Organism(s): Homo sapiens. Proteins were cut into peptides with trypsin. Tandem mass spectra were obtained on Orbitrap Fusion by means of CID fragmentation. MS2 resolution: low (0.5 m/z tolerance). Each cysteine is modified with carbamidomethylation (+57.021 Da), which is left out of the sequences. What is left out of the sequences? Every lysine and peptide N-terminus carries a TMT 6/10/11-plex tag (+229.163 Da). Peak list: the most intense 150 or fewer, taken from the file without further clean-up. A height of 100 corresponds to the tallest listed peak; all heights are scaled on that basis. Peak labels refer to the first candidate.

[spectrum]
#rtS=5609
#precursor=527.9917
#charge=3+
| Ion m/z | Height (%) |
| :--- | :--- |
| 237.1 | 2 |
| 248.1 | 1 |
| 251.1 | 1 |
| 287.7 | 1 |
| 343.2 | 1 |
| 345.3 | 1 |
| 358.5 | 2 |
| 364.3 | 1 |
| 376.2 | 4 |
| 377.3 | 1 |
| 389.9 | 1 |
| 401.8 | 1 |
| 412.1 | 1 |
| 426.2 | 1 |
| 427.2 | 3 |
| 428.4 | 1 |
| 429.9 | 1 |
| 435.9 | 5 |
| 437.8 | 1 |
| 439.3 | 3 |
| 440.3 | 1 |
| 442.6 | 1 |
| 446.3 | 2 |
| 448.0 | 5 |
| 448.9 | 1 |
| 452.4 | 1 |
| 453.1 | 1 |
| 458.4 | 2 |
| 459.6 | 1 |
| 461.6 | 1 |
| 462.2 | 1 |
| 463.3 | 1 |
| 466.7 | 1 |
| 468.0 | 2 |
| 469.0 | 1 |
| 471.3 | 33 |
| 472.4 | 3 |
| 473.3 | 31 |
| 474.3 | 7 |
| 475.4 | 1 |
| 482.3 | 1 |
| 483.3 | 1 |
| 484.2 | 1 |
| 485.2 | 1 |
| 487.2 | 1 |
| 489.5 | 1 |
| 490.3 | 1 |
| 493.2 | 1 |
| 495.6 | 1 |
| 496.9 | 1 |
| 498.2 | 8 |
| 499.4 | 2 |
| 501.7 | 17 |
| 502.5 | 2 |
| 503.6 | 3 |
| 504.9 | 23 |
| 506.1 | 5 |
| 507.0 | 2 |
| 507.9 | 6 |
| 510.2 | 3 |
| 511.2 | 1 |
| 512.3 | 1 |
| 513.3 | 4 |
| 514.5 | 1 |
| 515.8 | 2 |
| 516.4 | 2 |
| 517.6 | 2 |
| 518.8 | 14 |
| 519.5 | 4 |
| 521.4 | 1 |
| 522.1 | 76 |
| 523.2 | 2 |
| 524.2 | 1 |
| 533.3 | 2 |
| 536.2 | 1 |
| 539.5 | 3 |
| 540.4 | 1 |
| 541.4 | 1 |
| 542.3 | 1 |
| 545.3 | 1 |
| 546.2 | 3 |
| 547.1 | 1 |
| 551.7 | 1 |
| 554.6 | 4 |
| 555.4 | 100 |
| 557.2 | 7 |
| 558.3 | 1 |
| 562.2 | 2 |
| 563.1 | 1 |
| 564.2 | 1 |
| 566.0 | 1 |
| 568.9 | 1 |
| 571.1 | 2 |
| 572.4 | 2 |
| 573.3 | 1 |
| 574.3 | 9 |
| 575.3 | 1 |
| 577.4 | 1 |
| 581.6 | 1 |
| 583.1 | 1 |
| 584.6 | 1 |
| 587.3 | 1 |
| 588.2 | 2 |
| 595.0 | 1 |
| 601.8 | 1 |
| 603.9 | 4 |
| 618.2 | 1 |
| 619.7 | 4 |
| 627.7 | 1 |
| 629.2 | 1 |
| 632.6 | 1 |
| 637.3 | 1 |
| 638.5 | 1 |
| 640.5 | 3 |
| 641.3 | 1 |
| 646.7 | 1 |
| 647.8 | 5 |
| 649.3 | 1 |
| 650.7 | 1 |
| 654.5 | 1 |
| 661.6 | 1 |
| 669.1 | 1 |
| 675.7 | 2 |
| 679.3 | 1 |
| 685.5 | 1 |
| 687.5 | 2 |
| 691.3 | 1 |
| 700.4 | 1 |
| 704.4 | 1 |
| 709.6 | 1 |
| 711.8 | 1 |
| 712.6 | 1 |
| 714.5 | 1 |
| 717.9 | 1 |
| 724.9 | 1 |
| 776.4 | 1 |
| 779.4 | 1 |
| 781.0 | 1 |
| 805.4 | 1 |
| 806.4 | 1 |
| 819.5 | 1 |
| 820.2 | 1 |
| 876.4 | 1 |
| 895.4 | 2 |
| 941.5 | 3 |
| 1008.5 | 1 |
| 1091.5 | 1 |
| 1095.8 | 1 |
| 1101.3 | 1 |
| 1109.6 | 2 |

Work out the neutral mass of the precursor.
(m/z − 1.00728) × 3 = 1580.953 Da.

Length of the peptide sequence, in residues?
Peptide length = 11 residues.

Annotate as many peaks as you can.
376.2 y1
473.3 y2
574.3 y3
640.5 b4
895.4 b7
504.9 b8^2
555.4 b9^2
557.2 y3-17
439.3 b7-18^2
522.1 precursor-18^3
377.3 y1 isotope
474.3 y2 isotope
558.3 y3-17 isotope
575.3 y3 isotope

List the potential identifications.
EIPAPSALTPK (0.99)

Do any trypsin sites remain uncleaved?
Missed cleavages: none.

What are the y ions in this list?
y1, y2 and y3.